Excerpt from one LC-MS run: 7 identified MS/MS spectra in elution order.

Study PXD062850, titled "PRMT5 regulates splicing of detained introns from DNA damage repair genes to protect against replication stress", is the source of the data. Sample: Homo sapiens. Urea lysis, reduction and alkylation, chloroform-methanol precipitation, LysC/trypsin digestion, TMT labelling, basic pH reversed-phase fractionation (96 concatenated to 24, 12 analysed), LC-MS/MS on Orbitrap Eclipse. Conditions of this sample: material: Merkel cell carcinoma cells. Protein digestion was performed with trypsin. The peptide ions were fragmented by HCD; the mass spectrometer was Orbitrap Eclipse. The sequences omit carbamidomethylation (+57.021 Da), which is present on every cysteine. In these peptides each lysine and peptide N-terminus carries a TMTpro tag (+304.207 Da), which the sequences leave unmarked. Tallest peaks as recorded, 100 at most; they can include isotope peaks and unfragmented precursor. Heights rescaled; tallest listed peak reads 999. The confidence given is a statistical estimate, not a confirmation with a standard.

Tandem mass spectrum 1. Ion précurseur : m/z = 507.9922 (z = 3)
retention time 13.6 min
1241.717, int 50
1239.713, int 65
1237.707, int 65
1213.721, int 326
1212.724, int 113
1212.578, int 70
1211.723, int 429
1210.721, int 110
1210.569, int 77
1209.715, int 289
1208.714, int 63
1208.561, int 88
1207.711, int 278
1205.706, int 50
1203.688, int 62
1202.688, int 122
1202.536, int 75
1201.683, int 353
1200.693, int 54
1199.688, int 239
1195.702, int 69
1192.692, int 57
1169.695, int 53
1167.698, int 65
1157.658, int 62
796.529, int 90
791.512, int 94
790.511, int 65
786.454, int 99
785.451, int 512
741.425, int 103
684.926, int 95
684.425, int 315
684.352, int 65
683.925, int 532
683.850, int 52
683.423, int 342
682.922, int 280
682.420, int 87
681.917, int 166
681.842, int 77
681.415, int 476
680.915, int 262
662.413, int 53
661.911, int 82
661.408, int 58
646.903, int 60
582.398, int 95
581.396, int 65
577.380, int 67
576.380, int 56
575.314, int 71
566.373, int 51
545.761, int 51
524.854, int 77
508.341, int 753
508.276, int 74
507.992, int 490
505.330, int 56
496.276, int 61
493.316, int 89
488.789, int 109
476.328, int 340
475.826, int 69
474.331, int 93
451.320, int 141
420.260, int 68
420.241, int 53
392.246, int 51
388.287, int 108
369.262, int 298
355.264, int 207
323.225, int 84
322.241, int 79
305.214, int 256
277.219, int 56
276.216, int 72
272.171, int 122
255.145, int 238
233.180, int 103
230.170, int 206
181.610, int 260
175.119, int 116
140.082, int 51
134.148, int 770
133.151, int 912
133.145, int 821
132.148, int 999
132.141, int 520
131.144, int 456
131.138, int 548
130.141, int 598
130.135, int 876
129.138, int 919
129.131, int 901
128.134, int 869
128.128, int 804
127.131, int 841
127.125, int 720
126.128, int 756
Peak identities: 126.128 reporter; 127.125 reporter; 127.131 reporter; 128.128 reporter; 128.134 reporter; 129.131 reporter; 129.138 reporter; 130.135 reporter; 130.141 reporter; 131.138 reporter; 131.144 reporter; 132.141 reporter; 132.148 reporter; 133.145 reporter; 133.151 reporter; 134.148 reporter; 175.119 y1; 255.145 y2-NH3; 272.171 y2; 305.214 cleaved tag; 369.262 b1^2; 474.331 b3^2; 507.992 parent^3; 524.854 b4^2; 566.373 b5-H2O^2; 575.314 y5; 785.451 y7; 786.454 y7+i
Assignment: KPLTTTPR (99%)
PTMs: only the fixed ones; Monoisotopic mass: 1520.9536 Da; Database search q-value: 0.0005

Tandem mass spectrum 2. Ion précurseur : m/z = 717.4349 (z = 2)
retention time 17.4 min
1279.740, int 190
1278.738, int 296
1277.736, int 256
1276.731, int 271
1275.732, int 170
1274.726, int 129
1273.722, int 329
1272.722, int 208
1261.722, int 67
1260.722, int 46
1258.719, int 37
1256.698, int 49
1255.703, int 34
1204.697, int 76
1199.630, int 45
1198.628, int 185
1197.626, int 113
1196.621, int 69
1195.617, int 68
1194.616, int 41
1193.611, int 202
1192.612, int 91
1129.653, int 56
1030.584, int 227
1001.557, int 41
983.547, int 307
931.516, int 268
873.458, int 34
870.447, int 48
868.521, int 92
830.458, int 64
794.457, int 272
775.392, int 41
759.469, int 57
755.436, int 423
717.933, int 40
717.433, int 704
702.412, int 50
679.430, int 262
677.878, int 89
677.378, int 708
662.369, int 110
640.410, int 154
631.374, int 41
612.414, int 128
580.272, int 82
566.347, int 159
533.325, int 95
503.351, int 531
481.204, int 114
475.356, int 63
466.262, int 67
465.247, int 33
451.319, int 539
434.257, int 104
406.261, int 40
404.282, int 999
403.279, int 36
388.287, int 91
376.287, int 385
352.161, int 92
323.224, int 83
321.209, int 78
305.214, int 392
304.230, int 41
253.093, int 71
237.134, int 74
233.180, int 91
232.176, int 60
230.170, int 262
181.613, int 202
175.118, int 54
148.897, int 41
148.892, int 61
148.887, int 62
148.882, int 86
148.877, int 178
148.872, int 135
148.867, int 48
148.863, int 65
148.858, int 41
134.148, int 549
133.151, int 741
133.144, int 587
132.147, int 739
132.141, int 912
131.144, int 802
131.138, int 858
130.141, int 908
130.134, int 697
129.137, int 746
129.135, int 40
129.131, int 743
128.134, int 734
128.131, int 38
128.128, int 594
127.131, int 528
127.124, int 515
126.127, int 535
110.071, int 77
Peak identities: 110.071 Imm-H; 126.127 reporter; 127.124 reporter; 127.131 reporter; 128.128 reporter; 128.131 reporter; 128.134 reporter; 129.131 reporter; 129.135 reporter; 129.137 reporter; 130.134 reporter; 130.141 reporter; 131.138 reporter; 131.144 reporter; 132.141 reporter; 132.147 reporter; 133.144 reporter; 133.151 reporter; 134.148 reporter; 237.134 int. VH; 253.093 int. HD; 305.214 cleaved tag; 352.161 int. VHD; 376.287 a1; 404.282 b1; 451.319 y1; 465.247 int. VHDL; 466.262 y5^2; 475.356 a2; 481.204 int. HDLD; 503.351 b2; 566.347 y2; 612.414 a3; 640.410 b3; 679.430 y3; 717.433 parent^2; 717.933 parent^2+i; 755.436 b4; 794.457 y4; 868.521 b5; 931.516 y5; 983.547 b6; 1030.584 y6
Assignment: VVHDLDK (99%)
PTMs: only the fixed ones; Monoisotopic mass: 1432.8535 Da; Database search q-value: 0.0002

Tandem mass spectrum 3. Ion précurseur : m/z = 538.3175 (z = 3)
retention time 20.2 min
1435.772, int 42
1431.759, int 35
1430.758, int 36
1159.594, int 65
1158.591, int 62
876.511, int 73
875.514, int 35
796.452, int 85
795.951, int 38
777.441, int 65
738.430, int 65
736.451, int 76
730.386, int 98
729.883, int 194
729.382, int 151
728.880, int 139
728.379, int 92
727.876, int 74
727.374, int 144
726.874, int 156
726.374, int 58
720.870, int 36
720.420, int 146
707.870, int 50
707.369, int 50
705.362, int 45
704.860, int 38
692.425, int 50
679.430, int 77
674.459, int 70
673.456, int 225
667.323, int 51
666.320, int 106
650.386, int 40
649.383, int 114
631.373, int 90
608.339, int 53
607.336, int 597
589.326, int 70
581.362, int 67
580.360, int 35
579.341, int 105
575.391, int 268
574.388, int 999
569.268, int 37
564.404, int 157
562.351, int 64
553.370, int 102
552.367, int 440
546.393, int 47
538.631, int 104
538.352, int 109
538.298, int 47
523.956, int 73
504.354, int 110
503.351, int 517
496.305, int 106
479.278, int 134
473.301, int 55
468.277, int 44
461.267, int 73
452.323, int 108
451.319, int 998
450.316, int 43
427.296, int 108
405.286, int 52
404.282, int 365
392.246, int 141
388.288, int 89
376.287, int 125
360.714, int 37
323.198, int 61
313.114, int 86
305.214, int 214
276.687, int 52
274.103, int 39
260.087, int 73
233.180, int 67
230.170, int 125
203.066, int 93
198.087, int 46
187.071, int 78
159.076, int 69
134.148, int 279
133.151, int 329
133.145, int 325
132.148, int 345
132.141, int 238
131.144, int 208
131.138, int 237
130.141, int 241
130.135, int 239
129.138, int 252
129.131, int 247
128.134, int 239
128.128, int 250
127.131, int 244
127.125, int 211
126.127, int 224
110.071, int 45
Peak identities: 126.127 reporter; 127.125 reporter; 127.131 reporter; 128.128 reporter; 128.134 reporter; 129.131 reporter; 129.138 reporter; 130.135 reporter; 130.141 reporter; 131.138 reporter; 131.144 reporter; 132.141 reporter; 132.148 reporter; 133.145 reporter; 133.151 reporter; 134.148 reporter; 159.076 int. GE-CO; 187.071 int. GE; 203.066 int. SD; 260.087 int. SDG; 276.687 y2^2; 305.214 cleaved tag; 360.714 y4-H2O^2; 376.287 a1; 404.282 b1; 405.286 b1+i; 451.319 y1; 452.323 y1+i; 503.351 b2; 504.354 b2+i; 546.393 a3; 552.367 y2; 553.370 y2+i; 574.388 b3; 575.391 b3+i; 673.456 b4; 674.459 b4+i; 720.420 y4-H2O; 738.430 y4; 875.514 b6
Assignment: VVAVSDGETK (99%)
PTMs: only the fixed ones; Monoisotopic mass: 1611.9329 Da; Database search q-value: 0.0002

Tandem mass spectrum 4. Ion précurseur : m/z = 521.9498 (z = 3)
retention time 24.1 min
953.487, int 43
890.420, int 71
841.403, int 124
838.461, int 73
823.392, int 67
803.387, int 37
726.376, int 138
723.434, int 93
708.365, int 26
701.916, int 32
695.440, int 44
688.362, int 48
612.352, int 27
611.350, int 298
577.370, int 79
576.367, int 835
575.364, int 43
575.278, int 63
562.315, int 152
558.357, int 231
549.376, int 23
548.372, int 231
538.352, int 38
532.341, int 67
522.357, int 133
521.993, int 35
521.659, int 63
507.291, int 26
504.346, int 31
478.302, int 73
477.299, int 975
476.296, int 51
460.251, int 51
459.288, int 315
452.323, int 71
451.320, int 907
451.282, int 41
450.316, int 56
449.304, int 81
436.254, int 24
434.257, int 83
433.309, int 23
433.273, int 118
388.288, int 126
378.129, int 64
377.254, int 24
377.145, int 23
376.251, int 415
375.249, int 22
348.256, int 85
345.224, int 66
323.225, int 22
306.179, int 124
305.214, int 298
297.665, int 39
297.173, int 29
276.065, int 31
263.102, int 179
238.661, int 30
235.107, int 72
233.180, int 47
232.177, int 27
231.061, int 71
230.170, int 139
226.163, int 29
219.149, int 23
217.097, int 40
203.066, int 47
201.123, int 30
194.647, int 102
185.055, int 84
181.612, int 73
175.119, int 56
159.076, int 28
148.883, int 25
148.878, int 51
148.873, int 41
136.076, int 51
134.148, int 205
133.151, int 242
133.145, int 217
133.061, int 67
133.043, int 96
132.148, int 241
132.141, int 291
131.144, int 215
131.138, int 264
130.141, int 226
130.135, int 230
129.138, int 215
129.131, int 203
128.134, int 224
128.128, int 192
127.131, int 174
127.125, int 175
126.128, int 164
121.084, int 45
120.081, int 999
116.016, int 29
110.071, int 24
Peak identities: 120.081 Imm-F; 121.084 Imm-F+i; 126.128 reporter; 127.125 reporter; 127.131 reporter; 128.128 reporter; 128.134 reporter; 129.131 reporter; 129.138 reporter; 130.135 reporter; 130.141 reporter; 131.138 reporter; 131.144 reporter; 132.141 reporter; 132.148 reporter; 133.043 Imm-C(cam); 133.145 reporter; 133.151 reporter; 134.148 reporter; 201.123 int. TV; 203.066 int. DD-CO; 226.163 y1^2; 231.061 int. DD; 235.107 int. FD-CO; 263.102 int. FD; 276.065 int. DC; 297.665 y2-NH3^2; 305.214 cleaved tag; 306.179 y2^2; 348.256 a1; 376.251 b1; 377.254 b1+i; 378.129 int. FDD; 433.309 y1-H2O; 449.304 a2; 451.320 y1; 452.323 y1+i; 459.288 b2-H2O; 477.299 b2; 478.302 b2+i; 548.372 a3; 549.376 a3+i; 558.357 b3-H2O; 576.367 b3; 577.370 b3+i; 611.350 y2; 612.352 y2+i; 695.440 a4; 708.365 y3-H2O; 723.434 b4; 726.376 y3; 823.392 y4-H2O; 838.461 b5; 841.403 y4; 953.487 b6
Assignment: ATVFDDCK (99%)
PTMs: only the fixed ones; Monoisotopic mass: 1562.8260 Da; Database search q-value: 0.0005

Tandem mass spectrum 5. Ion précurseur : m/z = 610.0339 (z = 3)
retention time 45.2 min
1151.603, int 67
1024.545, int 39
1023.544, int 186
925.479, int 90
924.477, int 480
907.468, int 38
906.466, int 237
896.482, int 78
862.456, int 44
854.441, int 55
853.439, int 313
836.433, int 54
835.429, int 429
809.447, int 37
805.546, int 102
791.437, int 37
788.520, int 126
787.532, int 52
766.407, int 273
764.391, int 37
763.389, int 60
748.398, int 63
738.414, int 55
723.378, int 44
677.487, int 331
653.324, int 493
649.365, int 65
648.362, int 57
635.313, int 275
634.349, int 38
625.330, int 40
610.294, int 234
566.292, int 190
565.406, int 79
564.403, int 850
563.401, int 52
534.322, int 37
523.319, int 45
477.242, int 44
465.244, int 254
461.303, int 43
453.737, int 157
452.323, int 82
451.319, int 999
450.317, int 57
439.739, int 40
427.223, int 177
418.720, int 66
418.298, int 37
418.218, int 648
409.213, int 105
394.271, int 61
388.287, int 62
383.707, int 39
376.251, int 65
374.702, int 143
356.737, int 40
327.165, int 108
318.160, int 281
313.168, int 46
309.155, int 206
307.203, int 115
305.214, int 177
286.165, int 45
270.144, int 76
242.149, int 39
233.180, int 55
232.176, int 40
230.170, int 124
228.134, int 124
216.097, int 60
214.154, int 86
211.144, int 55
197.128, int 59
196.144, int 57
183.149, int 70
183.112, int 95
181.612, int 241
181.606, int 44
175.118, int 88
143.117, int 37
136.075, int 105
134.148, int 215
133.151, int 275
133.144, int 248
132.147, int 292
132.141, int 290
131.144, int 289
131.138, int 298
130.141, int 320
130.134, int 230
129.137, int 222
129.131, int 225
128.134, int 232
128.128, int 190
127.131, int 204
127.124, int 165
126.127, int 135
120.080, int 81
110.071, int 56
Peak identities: 126.127 reporter; 127.124 reporter; 127.131 reporter; 128.128 reporter; 128.134 reporter; 129.131 reporter; 129.137 reporter; 130.134 reporter; 130.141 reporter; 131.138 reporter; 131.144 reporter; 132.141 reporter; 132.147 reporter; 133.144 reporter; 133.151 reporter; 134.148 reporter; 214.154 int. QI-CO; 228.134 int. VQ; 242.149 int. QI; 305.214 cleaved tag; 451.319 y1; 452.323 y1+i; 465.244 b1; 564.403 y2; 565.406 y2+i; 566.292 b2; 625.330 a3; 635.313 b3-H2O; 653.324 b3; 677.487 y3; 738.414 a4; 748.398 b4-H2O; 766.407 b4; 787.532 y4-H2O; 788.520 y4-NH3; 805.546 y4; 835.429 b5-H2O; 836.433 b5-H2O+i; 853.439 b5; 854.441 b5+i; 896.482 a6; 906.466 b6-H2O; 907.468 b6-H2O+i; 924.477 b6; 925.479 b6+i; 1023.544 b7; 1024.545 b7+i; 1151.603 b8
Assignment: CTSLSAVQIIK (99%)
PTMs: only the fixed ones; Monoisotopic mass: 1827.0785 Da; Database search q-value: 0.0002

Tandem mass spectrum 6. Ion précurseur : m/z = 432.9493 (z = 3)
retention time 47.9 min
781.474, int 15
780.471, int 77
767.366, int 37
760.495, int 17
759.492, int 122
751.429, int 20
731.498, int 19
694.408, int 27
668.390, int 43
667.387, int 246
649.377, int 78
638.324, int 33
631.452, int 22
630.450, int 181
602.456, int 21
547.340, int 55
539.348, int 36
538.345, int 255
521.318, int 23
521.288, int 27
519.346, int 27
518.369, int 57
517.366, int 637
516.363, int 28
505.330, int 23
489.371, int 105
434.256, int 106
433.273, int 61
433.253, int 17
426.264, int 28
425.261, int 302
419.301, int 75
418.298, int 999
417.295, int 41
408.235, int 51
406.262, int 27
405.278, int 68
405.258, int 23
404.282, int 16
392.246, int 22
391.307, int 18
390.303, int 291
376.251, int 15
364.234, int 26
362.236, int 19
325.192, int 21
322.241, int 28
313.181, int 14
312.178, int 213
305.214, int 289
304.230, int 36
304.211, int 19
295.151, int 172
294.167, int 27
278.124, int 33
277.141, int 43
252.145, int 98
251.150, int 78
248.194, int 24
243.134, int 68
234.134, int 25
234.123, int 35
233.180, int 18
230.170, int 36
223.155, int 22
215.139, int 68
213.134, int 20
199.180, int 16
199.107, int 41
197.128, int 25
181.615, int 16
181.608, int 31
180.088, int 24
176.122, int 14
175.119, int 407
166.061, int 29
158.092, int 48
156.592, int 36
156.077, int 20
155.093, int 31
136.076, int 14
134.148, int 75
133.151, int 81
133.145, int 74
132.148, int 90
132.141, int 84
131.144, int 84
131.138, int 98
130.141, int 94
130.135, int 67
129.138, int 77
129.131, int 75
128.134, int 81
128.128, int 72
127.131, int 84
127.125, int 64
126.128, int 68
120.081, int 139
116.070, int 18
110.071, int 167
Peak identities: 110.071 Imm-H; 126.128 reporter; 127.125 reporter; 127.131 reporter; 128.128 reporter; 128.134 reporter; 129.131 reporter; 129.138 reporter; 130.135 reporter; 130.141 reporter; 131.138 reporter; 131.144 reporter; 132.141 reporter; 132.148 reporter; 133.145 reporter; 133.151 reporter; 134.148 reporter; 156.592 y2^2; 158.092 y1-NH3; 175.119 y1; 176.122 y1+i; 213.134 y3^2; 215.139 int. LE-CO; 223.155 int. IH-CO; 243.134 int. LE; 251.150 int. IH; 294.167 y2-H2O; 295.151 y2-NH3; 305.214 cleaved tag; 312.178 y2; 313.181 y2+i; 325.192 y5-H2O^2; 364.234 int. IIH; 390.303 a1; 391.307 a1+i; 408.235 y3-NH3; 418.298 b1; 419.301 b1+i; 425.261 y3; 426.264 y3+i; 489.371 a2; 517.366 b2; 518.369 b2+i; 521.318 y4-NH3; 538.345 y4; 539.348 y4+i; 602.456 a3; 630.450 b3; 631.452 b3+i; 649.377 y5-H2O; 667.387 y5; 668.390 y5+i; 731.498 a4; 759.492 b4; 760.495 b4+i; 780.471 y6; 781.474 y6+i
Assignment: LVLEIIHR (99%)
PTMs: only the fixed ones; Monoisotopic mass: 1295.8250 Da; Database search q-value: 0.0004

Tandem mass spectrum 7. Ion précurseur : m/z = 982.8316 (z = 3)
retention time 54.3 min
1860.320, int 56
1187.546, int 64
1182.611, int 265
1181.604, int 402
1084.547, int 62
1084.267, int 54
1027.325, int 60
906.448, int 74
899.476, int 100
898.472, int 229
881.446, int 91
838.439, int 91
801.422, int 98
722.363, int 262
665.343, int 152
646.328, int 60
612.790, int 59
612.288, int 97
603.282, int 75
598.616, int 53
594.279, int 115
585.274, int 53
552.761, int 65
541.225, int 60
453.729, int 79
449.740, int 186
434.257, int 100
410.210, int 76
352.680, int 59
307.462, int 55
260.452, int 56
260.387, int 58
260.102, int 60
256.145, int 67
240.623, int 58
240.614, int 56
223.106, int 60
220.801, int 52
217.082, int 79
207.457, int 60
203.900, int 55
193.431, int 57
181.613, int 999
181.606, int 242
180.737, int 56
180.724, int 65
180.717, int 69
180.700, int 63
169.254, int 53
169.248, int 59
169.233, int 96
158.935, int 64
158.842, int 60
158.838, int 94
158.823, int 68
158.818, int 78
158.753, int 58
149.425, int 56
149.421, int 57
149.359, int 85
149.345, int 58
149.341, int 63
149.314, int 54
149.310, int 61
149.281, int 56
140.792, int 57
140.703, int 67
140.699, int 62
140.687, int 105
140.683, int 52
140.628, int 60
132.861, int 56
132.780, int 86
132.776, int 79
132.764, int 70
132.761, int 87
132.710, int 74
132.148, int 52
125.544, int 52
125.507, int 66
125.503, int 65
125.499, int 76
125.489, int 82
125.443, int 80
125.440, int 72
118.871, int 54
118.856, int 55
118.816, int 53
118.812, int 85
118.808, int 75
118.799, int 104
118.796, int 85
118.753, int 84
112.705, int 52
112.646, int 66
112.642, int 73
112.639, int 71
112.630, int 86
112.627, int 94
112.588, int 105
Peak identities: 132.148 reporter; 434.257 b1; 449.740 y9^2; 665.343 b4; 722.363 b5; 801.422 y8; 881.446 y9-NH3; 898.472 y9; 899.476 y9+i; 906.448 b7; 1084.547 y10; 1181.604 y11; 1182.611 y11+i
Assignment: ESGSGPSTDTLSAASLPWPPGSSQLGR (90%)
PTMs: only the fixed ones; Monoisotopic mass: 2945.4691 Da; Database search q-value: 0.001